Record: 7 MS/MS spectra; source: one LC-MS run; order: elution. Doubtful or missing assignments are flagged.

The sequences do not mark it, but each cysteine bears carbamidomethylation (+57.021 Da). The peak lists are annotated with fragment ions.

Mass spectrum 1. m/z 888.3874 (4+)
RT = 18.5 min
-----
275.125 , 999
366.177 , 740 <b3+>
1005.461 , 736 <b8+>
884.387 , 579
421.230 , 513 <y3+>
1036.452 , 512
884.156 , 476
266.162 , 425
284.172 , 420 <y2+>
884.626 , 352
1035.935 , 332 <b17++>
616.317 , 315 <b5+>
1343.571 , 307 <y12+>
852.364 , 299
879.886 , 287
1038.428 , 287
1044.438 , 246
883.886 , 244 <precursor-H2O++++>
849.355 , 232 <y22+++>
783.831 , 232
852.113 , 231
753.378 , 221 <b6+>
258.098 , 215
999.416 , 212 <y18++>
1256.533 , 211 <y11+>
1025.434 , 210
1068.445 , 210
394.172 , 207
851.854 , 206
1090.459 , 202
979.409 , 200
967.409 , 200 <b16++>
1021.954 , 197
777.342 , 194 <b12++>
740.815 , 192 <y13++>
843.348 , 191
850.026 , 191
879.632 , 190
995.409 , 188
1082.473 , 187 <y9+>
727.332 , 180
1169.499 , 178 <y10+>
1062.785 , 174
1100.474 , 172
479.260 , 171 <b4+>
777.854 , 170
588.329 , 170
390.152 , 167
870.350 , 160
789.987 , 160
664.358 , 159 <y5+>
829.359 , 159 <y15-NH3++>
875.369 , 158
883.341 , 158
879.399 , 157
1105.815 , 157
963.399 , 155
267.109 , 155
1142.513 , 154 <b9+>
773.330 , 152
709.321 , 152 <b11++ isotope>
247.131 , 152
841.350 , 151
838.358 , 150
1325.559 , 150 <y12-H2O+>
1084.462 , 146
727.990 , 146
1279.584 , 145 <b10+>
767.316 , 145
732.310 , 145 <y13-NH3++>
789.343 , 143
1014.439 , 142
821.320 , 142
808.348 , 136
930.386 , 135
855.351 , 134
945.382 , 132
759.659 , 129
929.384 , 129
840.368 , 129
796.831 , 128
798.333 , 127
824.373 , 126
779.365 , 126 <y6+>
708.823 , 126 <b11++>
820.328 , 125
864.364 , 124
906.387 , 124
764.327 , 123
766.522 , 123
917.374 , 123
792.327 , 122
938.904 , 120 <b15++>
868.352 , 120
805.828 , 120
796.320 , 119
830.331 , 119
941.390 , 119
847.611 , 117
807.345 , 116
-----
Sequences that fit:
#1 VHELHHHDHHHHHGEGHHSSSSSEDKDHHK, 99%

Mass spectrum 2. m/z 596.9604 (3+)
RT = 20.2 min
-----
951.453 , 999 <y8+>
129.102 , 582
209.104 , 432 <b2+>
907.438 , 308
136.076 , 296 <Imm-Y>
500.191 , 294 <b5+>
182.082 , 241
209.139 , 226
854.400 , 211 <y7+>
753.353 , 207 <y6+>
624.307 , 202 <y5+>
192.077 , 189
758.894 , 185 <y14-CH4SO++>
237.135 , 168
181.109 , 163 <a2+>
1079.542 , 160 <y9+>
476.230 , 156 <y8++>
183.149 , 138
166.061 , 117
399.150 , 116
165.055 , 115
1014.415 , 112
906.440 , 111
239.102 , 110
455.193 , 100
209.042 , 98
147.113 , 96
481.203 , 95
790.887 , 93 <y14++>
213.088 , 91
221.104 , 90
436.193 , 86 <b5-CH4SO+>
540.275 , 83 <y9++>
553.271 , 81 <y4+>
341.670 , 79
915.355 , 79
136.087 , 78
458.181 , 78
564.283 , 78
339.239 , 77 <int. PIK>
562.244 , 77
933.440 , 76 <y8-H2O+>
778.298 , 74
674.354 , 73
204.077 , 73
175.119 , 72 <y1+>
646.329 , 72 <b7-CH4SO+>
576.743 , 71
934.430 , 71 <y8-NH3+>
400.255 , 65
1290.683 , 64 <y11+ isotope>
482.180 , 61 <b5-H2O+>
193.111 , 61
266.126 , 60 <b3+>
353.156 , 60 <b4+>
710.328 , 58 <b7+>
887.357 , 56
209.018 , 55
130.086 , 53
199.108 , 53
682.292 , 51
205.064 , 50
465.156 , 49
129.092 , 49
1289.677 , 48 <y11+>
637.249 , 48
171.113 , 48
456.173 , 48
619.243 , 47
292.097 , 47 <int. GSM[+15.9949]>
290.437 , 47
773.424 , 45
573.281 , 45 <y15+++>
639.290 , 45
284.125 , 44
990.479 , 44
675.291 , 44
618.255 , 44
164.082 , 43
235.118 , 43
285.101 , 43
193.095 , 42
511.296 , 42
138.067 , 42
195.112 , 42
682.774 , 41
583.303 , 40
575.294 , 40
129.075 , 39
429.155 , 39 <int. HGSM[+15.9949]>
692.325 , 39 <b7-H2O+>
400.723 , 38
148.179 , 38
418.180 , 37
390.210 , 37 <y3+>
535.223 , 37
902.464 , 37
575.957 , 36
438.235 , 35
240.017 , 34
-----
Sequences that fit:
#1 AHGSM[+15.9949]PIKPTEAYQSR, 99%

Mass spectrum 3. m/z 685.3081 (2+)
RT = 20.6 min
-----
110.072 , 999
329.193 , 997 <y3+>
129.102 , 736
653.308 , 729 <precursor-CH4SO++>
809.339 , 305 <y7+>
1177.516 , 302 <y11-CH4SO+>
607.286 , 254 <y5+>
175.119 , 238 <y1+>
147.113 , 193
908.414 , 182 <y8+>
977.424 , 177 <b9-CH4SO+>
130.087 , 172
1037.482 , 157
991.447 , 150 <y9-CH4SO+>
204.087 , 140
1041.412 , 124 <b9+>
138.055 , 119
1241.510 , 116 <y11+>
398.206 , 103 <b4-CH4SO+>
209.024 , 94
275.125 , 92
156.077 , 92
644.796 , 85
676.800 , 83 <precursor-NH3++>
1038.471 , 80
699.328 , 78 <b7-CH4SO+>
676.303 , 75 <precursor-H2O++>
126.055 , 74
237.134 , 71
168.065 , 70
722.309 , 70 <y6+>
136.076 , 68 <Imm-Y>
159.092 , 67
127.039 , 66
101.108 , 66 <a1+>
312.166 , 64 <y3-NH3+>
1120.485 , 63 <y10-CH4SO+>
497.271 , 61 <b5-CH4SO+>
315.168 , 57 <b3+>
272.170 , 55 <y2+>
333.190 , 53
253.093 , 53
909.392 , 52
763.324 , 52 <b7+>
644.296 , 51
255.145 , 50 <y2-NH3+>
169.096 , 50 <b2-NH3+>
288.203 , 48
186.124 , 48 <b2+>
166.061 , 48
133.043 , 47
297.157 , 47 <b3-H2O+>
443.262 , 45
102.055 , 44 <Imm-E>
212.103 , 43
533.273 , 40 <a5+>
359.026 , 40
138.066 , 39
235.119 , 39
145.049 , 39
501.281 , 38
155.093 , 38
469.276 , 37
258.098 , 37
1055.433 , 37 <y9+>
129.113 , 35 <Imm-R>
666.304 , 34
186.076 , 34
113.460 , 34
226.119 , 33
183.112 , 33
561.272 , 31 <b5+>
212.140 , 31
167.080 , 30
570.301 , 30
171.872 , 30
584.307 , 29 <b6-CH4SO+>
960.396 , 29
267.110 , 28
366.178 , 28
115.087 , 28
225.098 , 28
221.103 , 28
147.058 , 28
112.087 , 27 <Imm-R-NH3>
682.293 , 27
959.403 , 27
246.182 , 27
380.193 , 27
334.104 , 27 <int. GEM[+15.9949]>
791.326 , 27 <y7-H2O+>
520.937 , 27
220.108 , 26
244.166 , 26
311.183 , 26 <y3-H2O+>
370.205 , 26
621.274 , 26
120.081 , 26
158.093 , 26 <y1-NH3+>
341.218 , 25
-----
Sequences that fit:
#1 KGEM[+15.9949]VSDYDGPR, 99%

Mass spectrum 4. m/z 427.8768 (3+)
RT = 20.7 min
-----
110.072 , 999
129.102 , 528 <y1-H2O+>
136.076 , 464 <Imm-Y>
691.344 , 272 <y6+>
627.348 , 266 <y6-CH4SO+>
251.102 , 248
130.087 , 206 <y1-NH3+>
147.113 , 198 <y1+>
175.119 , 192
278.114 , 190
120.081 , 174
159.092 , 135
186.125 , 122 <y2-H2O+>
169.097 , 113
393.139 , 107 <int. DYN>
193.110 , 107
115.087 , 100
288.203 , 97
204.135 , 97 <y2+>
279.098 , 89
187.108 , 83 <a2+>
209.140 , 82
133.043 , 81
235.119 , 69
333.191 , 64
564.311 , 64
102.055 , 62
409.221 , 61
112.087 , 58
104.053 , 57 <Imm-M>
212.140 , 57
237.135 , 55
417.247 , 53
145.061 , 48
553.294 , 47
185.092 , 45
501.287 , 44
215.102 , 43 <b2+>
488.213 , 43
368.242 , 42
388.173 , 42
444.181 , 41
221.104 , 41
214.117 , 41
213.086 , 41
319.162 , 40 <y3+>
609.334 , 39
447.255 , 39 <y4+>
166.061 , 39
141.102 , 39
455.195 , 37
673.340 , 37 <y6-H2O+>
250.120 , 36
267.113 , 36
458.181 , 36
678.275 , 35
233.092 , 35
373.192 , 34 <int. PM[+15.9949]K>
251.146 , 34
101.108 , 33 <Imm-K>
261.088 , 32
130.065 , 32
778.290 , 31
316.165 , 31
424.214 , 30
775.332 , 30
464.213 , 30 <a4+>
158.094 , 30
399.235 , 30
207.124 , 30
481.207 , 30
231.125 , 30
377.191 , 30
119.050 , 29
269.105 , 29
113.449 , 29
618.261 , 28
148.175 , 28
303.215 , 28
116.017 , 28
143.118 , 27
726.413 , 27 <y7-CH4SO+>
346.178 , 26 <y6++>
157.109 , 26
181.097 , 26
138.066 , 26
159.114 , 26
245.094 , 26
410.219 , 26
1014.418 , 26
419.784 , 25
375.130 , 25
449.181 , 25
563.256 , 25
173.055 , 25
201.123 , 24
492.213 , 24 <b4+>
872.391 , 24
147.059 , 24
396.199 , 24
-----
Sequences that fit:
#1 VDYNVPM[+15.9949]KDGK, 99%

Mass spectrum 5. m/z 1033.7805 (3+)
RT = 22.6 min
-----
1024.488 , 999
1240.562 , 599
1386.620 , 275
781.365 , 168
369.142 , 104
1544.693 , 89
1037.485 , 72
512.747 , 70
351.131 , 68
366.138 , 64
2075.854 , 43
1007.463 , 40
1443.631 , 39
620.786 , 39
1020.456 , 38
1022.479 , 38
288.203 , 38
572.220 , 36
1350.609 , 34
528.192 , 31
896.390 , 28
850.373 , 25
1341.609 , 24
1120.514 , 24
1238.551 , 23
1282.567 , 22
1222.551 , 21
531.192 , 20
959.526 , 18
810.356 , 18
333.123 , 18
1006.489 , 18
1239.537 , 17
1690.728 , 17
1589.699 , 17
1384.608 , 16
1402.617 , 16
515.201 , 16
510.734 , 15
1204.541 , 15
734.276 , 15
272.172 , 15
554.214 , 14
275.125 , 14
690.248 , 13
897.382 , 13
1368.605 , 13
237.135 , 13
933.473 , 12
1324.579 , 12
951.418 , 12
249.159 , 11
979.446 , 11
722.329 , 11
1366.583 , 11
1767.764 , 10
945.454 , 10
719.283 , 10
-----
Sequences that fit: unknown

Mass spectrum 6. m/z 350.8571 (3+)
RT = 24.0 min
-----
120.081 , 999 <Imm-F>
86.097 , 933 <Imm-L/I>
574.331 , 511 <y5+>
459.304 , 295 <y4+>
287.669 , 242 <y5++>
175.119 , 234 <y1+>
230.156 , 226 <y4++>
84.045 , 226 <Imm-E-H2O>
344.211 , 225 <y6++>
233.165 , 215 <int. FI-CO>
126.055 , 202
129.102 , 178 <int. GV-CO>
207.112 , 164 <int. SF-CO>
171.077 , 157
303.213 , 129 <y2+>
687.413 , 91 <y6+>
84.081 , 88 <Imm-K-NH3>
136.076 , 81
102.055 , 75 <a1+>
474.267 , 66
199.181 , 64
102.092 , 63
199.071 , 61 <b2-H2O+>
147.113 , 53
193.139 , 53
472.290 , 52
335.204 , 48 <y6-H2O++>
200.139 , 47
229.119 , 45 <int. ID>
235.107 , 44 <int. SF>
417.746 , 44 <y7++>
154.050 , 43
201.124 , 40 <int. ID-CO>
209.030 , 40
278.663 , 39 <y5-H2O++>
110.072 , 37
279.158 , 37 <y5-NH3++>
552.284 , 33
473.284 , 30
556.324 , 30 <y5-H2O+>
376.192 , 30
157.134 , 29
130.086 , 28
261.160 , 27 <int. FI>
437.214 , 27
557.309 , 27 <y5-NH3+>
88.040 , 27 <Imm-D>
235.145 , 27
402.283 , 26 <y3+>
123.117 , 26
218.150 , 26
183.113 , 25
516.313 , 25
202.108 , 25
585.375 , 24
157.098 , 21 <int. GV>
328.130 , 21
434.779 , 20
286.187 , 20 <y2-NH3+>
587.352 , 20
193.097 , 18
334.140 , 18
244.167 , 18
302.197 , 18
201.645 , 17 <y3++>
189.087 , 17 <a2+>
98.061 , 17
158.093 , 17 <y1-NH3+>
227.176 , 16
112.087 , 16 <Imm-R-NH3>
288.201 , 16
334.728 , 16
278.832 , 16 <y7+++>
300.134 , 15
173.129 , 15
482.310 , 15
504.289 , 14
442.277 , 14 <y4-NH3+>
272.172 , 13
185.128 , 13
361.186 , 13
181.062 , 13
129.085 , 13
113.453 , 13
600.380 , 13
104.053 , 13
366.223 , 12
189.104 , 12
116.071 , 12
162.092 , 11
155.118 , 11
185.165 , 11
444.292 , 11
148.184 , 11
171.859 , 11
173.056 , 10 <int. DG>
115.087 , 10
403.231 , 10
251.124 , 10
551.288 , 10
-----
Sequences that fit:
#1 ESFIDGVKR, 99%

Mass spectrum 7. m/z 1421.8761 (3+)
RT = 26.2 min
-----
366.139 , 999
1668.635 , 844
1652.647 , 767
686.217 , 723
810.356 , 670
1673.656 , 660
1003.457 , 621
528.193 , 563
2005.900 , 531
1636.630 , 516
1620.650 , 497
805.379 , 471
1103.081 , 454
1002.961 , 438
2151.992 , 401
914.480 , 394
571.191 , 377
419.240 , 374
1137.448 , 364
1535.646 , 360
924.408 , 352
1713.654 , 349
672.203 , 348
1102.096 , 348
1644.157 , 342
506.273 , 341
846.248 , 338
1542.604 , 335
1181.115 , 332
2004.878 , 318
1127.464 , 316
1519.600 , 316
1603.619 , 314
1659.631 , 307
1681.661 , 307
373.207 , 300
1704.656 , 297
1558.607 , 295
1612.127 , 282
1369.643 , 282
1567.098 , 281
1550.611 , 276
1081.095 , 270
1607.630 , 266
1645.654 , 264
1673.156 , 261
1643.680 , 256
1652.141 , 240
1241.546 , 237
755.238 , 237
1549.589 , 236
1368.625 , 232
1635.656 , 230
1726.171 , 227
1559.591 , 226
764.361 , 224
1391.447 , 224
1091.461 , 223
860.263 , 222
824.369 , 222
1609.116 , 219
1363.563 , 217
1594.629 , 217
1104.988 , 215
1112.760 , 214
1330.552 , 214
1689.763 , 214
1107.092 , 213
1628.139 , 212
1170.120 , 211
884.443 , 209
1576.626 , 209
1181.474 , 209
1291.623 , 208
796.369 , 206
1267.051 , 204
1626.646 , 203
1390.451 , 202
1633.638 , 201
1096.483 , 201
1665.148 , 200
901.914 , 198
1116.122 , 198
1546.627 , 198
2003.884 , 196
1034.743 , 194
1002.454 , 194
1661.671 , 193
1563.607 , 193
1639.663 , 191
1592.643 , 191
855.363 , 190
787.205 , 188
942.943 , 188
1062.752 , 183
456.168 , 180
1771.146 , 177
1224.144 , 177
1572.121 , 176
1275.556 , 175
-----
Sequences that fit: none found

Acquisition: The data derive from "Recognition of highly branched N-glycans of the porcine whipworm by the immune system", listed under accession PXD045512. Taxon: Trichuris suis. SDS-PAGE band excised, reduced, alkylated, in-gel trypsin digestion; nano-LC on Acclaim PepMap C18 (25 cm) with acetonitrile/formic acid gradient; Q Exactive HF Orbitrap, positive mode, top-10 HCD data-dependent acquisition. Digest: trypsin.